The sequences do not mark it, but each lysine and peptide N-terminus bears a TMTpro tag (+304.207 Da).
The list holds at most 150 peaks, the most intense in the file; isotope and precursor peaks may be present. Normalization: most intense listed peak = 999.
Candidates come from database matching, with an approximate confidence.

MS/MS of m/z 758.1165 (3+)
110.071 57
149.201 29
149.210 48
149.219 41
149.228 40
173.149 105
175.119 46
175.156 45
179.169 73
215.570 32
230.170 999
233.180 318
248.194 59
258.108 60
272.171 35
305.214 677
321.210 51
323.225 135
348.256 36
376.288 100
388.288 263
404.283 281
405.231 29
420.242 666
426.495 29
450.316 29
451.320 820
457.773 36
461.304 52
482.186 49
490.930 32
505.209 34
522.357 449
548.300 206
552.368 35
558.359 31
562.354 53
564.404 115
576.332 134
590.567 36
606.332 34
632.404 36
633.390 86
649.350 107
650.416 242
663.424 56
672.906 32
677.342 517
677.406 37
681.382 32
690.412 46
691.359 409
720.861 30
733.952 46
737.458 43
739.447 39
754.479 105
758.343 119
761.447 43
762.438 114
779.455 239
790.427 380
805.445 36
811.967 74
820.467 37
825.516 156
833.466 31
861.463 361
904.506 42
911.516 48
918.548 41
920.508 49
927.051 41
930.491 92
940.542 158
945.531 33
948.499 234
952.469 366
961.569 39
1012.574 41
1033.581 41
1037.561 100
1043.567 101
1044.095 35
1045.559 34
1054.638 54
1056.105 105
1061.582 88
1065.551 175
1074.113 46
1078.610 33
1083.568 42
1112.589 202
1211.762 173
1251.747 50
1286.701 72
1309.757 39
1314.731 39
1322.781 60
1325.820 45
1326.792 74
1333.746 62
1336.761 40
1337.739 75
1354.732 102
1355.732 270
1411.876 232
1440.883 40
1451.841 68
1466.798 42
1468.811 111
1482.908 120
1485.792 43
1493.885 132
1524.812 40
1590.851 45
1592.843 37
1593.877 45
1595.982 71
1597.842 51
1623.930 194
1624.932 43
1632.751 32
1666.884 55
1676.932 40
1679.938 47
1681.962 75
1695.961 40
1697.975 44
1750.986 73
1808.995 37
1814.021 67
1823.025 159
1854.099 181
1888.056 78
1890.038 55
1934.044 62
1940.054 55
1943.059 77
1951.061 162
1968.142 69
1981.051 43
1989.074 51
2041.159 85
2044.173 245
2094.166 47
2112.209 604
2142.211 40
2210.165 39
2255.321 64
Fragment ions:
451.32  y1
522.36  y2
650.42  y3
779.46  y4
1211.76  y5
1411.88  y7
1482.91  y8
927.05  y11++
420.24  b1
548.30  b2
677.34  b3
790.43  b4
861.46  b5
948.50  b6
1061.58  b7
1493.89  b8
811.97  b9++
1750.99  b10
911.52  b11++
632.40  y3-H2O
633.39  y3-NH3
761.45  y4-H2O
762.44  y4-NH3
918.55  y11-NH3++
930.49  b6-H2O
1043.57  b7-H2O
649.35  a3
833.47  a5
1033.58  a7
690.41  internal KEQ
305.21  tag ion
Likeliest peptide: DQELASLKEQAK
Assignment confidence: secure
Calculated mass: 2271.3256 Da
Precursor mass error: +0.9 ppm
Share of listed intensity explained: 38%
Bond coverage: 11 of 11
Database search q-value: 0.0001
Organism: Mus musculus

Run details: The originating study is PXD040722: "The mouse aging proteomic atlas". The biological material was derived from Mus musculus. Recorded for this sample: strain: C57BL/6J; genotype: wild type; mixed in run: ages 6, 15, 24 and 30 months. The peptides result from digestion with trypsin. Instrument for these spectra: Orbitrap Fusion Lumos.